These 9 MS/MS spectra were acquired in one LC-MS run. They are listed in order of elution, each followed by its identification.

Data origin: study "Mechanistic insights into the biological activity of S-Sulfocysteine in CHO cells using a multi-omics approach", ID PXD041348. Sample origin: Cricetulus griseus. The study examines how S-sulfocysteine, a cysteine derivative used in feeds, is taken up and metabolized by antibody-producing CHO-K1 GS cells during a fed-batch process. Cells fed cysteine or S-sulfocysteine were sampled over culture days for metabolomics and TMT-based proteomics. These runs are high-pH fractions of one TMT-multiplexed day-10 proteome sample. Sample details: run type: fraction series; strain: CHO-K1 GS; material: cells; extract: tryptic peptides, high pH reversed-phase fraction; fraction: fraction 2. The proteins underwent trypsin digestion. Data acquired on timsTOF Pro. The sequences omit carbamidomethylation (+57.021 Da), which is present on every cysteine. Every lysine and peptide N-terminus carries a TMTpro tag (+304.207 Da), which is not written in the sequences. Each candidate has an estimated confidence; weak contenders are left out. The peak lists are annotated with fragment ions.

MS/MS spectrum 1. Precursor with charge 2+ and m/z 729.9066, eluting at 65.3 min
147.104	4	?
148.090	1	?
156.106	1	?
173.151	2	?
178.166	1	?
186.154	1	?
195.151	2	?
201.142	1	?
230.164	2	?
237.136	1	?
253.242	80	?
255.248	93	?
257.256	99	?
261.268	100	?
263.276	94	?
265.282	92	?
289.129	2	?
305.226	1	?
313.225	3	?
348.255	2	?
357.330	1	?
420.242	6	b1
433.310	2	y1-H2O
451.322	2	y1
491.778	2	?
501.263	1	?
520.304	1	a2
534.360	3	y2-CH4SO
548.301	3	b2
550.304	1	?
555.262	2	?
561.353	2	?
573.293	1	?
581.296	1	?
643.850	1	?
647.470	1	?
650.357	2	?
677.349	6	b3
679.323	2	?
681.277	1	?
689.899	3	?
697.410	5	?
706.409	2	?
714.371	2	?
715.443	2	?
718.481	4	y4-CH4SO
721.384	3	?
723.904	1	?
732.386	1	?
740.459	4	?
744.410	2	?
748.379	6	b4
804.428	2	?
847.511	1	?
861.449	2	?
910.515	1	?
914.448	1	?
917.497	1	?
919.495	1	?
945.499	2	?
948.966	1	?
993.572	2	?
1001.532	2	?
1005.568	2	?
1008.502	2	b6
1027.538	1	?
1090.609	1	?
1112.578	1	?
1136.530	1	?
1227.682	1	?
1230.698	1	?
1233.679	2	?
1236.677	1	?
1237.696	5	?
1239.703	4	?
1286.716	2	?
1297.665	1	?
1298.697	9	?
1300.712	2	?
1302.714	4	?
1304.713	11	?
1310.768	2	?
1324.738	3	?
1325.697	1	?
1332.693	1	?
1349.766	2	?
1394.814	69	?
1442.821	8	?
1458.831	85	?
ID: DQEALM(+15.99)K
Est. probability: 0.90
Lower-ranked matches: nothing close
Theoretical neutral mass: 1457.8045 Da
Matched intensity: 4%
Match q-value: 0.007
Measured neutral mass: 1457.799 Da
Order not shown by the fragments: L5-M6

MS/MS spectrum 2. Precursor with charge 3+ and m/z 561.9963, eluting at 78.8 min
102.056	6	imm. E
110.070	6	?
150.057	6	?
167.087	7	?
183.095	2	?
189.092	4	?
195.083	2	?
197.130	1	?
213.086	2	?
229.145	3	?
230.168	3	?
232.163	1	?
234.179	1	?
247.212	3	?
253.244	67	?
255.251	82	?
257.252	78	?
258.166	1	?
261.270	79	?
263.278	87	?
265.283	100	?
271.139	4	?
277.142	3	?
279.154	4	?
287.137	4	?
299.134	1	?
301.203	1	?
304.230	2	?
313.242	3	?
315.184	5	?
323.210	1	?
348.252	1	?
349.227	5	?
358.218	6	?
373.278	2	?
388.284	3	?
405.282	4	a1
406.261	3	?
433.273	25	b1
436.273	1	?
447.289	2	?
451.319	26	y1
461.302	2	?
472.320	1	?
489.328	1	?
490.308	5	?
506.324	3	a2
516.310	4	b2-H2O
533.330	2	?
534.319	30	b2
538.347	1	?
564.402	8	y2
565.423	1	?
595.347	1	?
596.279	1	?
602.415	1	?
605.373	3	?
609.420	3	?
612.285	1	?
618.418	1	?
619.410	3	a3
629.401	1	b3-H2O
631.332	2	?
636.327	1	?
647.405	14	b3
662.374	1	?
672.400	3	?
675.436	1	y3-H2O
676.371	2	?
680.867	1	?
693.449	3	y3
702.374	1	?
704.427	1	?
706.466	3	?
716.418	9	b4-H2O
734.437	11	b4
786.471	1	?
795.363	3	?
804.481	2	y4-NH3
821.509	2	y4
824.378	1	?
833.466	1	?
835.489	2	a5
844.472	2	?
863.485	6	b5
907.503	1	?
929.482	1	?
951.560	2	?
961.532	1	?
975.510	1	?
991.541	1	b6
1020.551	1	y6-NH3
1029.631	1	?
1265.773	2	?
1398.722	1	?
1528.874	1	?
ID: QTISEQEIK
Est. probability: 0.99
Lower-ranked matches: nothing close
Theoretical neutral mass: 1682.9700 Da
Matched intensity: 20%
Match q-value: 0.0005
Measured neutral mass: 1682.967 Da
Order not shown by the fragments: none

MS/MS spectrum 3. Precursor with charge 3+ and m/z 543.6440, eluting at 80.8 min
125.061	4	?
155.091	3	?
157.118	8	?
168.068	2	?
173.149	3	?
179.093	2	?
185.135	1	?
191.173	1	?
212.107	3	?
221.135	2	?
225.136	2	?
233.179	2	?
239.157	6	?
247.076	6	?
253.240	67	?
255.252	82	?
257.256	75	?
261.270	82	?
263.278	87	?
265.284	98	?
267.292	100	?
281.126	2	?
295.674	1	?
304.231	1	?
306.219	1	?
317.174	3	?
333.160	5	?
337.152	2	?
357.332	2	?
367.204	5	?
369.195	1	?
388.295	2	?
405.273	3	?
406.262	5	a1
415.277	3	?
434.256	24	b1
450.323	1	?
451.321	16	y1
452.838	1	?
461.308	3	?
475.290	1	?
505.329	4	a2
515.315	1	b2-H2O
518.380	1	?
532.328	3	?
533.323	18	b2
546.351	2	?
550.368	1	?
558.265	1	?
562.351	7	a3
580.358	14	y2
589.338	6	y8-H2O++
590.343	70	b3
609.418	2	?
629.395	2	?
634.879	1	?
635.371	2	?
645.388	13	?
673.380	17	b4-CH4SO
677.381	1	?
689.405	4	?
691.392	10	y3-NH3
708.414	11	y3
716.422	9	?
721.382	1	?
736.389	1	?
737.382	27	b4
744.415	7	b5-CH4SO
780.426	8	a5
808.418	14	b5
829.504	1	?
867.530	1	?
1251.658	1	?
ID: EVGM(+15.99)ALQEK
Est. probability: 0.99
Lower-ranked matches: nothing close
Theoretical neutral mass: 1627.9100 Da
Matched intensity: 26%
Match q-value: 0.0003
Measured neutral mass: 1627.910 Da
Order not shown by the fragments: none

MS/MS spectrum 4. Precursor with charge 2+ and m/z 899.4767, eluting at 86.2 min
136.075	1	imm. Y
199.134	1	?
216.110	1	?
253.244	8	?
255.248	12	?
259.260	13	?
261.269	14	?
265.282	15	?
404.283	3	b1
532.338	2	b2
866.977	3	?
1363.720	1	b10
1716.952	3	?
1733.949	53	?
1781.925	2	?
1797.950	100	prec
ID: VQPIYGGTNEIM(+15.99)R
Est. probability: 0.90
Lower-ranked matches: nothing close
Theoretical neutral mass: 1796.9416 Da
Matched intensity: 46%
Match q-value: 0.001
Measured neutral mass: 1796.939 Da
Order not shown by the fragments: P3-E10, I11-R13

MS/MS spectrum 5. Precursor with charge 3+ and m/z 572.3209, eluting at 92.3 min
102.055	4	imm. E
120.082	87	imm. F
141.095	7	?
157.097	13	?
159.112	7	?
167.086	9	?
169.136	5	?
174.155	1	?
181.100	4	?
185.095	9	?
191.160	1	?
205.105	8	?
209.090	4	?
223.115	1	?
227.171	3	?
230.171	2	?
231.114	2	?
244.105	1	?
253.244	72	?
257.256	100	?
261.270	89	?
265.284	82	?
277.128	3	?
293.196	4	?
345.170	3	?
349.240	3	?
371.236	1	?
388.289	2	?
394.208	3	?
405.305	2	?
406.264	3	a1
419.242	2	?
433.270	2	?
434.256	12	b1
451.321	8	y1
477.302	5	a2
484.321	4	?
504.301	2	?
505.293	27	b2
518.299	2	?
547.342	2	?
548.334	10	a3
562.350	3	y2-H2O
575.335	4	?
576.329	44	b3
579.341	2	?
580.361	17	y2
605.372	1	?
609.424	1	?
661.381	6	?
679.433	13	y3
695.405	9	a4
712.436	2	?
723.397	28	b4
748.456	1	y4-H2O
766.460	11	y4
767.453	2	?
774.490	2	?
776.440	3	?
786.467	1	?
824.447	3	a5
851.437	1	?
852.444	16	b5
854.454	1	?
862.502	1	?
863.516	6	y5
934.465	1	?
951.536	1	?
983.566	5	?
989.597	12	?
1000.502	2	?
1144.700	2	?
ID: EAAFEPSVEK
Est. probability: 0.99
Lower-ranked matches: nothing close
Theoretical neutral mass: 1713.9434 Da
Matched intensity: 38%
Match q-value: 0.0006
Measured neutral mass: 1713.941 Da
Order not shown by the fragments: none

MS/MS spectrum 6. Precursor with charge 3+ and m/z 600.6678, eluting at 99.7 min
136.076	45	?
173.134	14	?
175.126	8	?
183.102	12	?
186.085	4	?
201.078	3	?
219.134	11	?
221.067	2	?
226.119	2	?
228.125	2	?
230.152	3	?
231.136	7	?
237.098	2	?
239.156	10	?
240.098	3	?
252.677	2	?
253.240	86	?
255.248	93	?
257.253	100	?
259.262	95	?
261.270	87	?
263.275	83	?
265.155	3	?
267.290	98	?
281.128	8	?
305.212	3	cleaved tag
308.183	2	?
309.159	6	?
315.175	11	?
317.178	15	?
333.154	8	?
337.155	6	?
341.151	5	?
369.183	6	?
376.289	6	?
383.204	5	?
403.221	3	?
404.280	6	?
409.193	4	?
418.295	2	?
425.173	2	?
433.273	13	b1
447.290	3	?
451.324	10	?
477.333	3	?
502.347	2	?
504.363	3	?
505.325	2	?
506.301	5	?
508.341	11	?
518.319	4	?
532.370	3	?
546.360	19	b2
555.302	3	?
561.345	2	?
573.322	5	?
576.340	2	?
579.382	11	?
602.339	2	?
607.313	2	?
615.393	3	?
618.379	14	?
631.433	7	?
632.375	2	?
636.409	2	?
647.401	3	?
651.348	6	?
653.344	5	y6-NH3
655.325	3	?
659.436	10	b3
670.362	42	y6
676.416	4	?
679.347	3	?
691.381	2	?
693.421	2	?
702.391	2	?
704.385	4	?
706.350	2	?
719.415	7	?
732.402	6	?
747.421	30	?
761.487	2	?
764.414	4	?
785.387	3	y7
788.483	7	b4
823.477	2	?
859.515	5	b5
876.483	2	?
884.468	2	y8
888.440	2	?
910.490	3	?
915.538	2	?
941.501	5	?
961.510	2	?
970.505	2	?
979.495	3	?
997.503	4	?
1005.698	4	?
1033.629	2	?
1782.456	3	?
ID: QLLEAGVDPNAVNR
Est. probability: 0.90
Lower-ranked matches: nothing close
Theoretical neutral mass: 1798.9862 Da
Matched intensity: 9%
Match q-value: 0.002
Measured neutral mass: 1798.982 Da
Order not shown by the fragments: P9-R14

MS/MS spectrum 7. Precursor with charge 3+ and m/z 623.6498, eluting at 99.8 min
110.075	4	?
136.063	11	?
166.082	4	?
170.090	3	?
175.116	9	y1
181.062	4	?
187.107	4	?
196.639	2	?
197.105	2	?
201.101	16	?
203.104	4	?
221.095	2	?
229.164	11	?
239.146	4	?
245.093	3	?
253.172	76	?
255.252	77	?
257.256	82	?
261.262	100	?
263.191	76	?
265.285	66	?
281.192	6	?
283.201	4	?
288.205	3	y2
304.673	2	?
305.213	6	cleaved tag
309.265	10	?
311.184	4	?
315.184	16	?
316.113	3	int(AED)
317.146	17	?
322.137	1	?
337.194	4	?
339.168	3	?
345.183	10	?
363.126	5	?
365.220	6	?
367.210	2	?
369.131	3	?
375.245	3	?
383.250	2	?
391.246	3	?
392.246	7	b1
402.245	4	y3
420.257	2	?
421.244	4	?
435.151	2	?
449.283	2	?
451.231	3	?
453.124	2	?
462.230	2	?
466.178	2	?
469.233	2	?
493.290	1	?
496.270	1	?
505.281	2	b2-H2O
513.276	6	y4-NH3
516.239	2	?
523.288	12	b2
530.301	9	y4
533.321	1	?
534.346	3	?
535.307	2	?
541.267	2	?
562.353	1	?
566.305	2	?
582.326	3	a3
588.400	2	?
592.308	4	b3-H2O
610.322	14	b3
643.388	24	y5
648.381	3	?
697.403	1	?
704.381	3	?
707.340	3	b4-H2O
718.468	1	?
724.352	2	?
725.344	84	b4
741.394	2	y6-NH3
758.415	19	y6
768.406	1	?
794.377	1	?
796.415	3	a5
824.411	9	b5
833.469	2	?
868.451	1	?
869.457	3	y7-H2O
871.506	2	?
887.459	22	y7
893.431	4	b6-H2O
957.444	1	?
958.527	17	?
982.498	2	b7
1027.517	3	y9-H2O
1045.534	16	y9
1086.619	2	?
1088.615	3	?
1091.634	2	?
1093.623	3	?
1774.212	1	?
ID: SMSDVSAEDIQNLR
Est. probability: 0.99
Lower-ranked matches: nothing close
Theoretical neutral mass: 1867.9270 Da
Matched intensity: 27%
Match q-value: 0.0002
Measured neutral mass: 1867.928 Da
Order not shown by the fragments: S6-A7

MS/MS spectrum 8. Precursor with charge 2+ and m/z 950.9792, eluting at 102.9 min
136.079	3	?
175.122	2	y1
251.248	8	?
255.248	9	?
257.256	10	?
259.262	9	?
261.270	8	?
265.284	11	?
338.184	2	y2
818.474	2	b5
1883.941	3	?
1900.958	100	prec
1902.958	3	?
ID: NTLANPLYCPDYR
Est. probability: 0.90
Lower-ranked matches: nothing close
Theoretical neutral mass: 1899.9474 Da
Matched intensity: 62%
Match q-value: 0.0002
Measured neutral mass: 1899.944 Da
Order not shown by the fragments: N1-N5, P6-D11

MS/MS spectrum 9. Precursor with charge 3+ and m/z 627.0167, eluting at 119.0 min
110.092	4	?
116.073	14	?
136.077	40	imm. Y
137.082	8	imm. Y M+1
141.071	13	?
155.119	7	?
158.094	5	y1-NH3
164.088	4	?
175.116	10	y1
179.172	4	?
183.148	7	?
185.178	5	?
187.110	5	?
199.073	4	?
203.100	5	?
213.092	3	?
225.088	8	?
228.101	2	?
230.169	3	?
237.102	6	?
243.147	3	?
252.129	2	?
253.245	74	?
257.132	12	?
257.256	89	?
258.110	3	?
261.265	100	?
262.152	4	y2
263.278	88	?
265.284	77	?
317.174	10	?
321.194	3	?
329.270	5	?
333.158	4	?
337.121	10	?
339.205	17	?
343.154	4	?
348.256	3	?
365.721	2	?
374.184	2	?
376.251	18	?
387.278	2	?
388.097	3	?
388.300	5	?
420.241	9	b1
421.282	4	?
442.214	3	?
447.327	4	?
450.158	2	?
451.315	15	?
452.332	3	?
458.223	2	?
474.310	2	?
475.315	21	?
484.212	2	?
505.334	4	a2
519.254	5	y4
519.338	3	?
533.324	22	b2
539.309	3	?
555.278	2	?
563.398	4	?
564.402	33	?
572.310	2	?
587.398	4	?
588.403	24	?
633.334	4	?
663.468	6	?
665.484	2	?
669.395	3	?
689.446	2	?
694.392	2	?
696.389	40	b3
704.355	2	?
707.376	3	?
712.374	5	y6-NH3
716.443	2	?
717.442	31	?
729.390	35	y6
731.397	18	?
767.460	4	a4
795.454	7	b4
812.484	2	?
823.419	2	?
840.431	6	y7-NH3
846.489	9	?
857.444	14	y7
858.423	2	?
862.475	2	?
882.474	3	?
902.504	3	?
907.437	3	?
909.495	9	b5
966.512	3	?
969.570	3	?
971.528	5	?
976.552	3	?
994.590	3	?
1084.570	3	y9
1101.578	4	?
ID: DLYVNIQPLQESR
Est. probability: 0.99
Lower-ranked matches: nothing close
Theoretical neutral mass: 1878.0172 Da
Matched intensity: 21%
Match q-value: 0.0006
Measured neutral mass: 1878.028 Da
Order not shown by the fragments: P8-L9, Q10-E11